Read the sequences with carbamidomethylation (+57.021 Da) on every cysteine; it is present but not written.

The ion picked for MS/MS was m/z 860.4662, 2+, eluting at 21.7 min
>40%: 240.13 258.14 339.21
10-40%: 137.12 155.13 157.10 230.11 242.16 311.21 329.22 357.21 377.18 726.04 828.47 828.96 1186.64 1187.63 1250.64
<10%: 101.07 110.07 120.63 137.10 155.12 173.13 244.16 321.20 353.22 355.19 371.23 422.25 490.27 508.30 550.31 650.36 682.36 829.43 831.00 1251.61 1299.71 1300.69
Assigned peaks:
155.13: y1 +K[Label:13C(6)15N(2)]
242.16: y2 +S
339.21: y3 +P
1250.64: y11
682.36: y12^2 +I
157.10: b2 +VG
258.14: b3 +T
357.21: b4 +V
137.12: y1-H2O
321.20: y3-H2O
422.25: y4-CH4SO
550.31: y5-CH4SO
1186.64: y11-CH4SO
650.36: y12-CH4SO^2
240.13: b3-H2O
329.22: a4
828.47: precursor-CH4SO^2
371.23: internal GTVI
101.07: Q immonium
828.96: precursor-CH4SO^2+i
Leading candidate: VGTVIGSNK[Label:13C(6)15N(2)]LEQM[Oxidation]PSK[Label:13C(6)15N(2)] [85%]; alternatively something else [15%]
Precursor error: -1.7 ppm; Cleavages seen: 7 of 15; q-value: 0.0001; Protein: Poly [ADP-ribose] polymerase 1 (PARP1, P09874); Residues: 592-607; Precursor neutral mass: 1718.918 Da

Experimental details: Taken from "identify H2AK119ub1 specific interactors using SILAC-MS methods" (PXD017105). Material from Homo sapiens was analysed. Conditions of this sample: strain: HEK293T; material: nuclear extract pull-down; extract: mononucleosome pull-down, in-gel digest; bait: H2AK119ub1 mononucleosome and unmodified H2A mononucleosome mixed. The protein sample was treated with trypsin for digestion. Fragmentation by HCD; spectra measured on Q Exactive.